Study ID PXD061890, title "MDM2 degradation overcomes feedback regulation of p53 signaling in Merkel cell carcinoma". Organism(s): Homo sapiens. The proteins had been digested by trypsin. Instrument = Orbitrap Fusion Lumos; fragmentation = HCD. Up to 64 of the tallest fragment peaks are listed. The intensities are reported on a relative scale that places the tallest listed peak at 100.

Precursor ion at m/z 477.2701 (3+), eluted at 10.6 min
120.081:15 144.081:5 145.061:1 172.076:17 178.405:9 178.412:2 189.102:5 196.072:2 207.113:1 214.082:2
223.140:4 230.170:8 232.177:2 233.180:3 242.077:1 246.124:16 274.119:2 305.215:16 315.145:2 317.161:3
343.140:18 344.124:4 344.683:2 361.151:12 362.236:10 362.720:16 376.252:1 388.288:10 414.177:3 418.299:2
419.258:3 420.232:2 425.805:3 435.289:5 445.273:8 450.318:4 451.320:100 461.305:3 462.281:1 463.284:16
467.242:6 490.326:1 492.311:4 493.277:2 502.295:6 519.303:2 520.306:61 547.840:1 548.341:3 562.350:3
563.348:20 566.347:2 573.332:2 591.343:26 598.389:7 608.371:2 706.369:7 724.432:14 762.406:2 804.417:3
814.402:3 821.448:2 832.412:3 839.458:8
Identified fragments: 451.320 [y1], 598.389 [y2], 839.458 [y5], 420.232 [y5++], 362.236 [b1], 463.284 [b2], 520.306 [b3], 591.343 [b4], 832.412 [b7], 724.432 [y4-H2O], 362.720 [y4-H2O++], 821.448 [y5-H2O], 445.273 [b2-H2O], 502.295 [b3-H2O], 573.332 [b4-H2O], 814.402 [b7-H2O], 435.289 [a2], 492.311 [a3], 563.348 [a4], 804.417 [a7], 145.061 [internal GS], 242.077 [internal N[Ammonia-loss]GS], 120.081 [imm. F], 305.215 [intact tag]
Ranked matches:
- [TMTpro]-GTGAN[Ammonia-loss]GSFK[TMTpro] | 75%
- other | 25%
Observed mass: 1428.788 Da